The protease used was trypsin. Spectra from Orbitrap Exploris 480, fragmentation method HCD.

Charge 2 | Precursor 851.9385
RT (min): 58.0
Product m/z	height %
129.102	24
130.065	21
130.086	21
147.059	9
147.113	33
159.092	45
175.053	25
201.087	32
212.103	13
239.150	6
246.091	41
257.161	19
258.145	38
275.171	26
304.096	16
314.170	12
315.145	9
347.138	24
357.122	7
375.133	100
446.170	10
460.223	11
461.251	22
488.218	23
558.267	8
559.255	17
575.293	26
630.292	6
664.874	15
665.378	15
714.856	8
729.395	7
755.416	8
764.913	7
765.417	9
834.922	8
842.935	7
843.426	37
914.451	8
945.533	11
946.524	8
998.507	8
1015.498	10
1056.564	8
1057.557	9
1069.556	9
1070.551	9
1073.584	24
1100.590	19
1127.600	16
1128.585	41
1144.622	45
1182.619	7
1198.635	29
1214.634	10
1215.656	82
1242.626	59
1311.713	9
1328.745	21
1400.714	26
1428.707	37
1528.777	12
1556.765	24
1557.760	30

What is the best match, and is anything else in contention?
ACAEIAAQRTINWQK (confident)

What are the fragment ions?
  375.133 b4
  1215.656 y10
  1242.626 b12
  159.092 imm(W)
  1144.622 y9
  246.091 b3
  1128.585 b11
  258.145 y2-NH3
  843.426 precursor-NH3++
  1428.707 b13
  147.113 y1
  201.087 internal AE
  1557.760 b14 isotope
  1198.635 y10-NH3
  575.293 y4
  1400.714 a13
  275.171 y2
  175.053 b2
  1556.765 b14
  1073.584 y8
  129.102 y1-H2O
  347.138 a4
  488.218 b5
  461.251 y3
  1328.745 y11
  130.086 y1-NH3
  257.161 y2-H2O
  1100.590 a11
  559.255 b6
  304.096 internal CAE
  1127.600 y9-NH3
  665.378 y11++ isotope
  664.874 y11++
  314.170 internal AEI
  1528.777 a14
  945.533 y7
  460.223 a5
  1214.634 a12
  1015.498 b10
  1311.713 y11-NH3
  765.417 y13++ isotope
  315.145 internal WQ
  147.059 a2
  1056.564 y8-NH3
  558.267 y4-NH3
  914.451 b9
  714.856 b13++
  764.913 y13++
  729.395 y12++
  357.122 b4-H2O
  842.935 precursor-H2O++
  630.292 b7

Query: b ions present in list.
b2, b3, b4, b5, b6, b7, b9, b10, b11, b12, b13 and b14.

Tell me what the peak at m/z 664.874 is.
m/z: 664.874 | Ion: y11++ | Description: the last 11 residues (IAAQRTINWQK), charge 2+